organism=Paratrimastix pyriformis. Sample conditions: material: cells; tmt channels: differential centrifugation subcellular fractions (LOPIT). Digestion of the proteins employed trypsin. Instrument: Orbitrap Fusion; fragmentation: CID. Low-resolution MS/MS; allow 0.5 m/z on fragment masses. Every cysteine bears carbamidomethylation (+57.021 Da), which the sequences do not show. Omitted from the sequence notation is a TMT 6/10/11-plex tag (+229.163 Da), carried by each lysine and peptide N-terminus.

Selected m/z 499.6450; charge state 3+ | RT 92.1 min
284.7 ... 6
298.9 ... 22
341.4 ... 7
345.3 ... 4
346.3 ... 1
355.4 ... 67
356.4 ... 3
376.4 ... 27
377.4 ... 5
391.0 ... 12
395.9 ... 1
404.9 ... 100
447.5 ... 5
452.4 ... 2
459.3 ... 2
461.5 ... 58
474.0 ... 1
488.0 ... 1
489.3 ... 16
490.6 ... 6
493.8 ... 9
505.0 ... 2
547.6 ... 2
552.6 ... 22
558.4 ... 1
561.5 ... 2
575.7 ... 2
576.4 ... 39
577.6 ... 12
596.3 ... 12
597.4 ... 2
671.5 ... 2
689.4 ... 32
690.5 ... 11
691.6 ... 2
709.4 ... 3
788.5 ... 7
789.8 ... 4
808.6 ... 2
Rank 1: N(+0.98)GGHLVLSIK
Conf.: 0.75
Marked peaks: 404.9 [b6++], 355.4 [b5++], 461.5 [b7++], 576.4 [y3], 689.4 [y4], 376.4 [y1], 552.6 [b9-H2O++], 298.9 [b4++], 489.3 [y2], 596.3 [b4], 577.6 [y3 isotope], 690.5 [y4 isotope], 493.8 [prec-H2O+++], 788.5 [y5], 377.4 [y1 isotope], 709.4 [b5], 597.4 [b4 isotope], 459.3 [b3], 561.5 [b9++], 452.4 [b7-H2O++]